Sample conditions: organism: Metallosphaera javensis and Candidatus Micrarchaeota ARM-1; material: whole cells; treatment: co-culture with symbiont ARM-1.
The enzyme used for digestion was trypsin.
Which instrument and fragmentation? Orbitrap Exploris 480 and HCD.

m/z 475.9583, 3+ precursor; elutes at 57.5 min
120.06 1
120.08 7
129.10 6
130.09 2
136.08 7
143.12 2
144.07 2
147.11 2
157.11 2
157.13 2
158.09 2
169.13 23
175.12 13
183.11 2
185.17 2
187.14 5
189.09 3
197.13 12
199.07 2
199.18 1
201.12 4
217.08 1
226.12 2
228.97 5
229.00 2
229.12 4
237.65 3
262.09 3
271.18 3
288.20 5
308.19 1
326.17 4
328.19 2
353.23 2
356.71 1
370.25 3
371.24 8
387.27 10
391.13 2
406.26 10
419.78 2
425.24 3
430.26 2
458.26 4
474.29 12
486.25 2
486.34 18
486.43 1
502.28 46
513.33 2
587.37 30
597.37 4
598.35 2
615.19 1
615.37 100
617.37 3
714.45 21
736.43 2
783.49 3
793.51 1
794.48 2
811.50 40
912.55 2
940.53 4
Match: R(me)LAM(ox)IPVEVVLR - 0.85
Modifications: methylation on R1 and oxidation on M4
Explained intensity: 44%
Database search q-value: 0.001
Neutral mass: 1424.853 Da
Order not shown by the fragments: R1-M4, V7-E8
Fragment ions: y_1+ = 175.12; y_2+ = 288.20; y_3+ = 387.27; y_4+ = 486.34; y_6+ = 714.45; y_7++ = 406.26; b_4+ = 502.28; b_5++ = 308.19; b_6++ = 356.71; b_8+ = 940.53; y_1-H2O+ = 157.11; y_1-NH3+ = 158.09; y_2-NH3+ = 271.18; y_3-NH3+ = 370.25; y_5-H2O+ = 597.37; y_7-NH3+ = 794.48; b_11-H2O++ = 617.37; a_4+ = 474.29; int PV-CO = 169.13; int PV = 197.13; int VE-CO = 201.12; int VE = 229.12; int PVE = 326.17; int VEV = 328.19; int PVEV = 425.24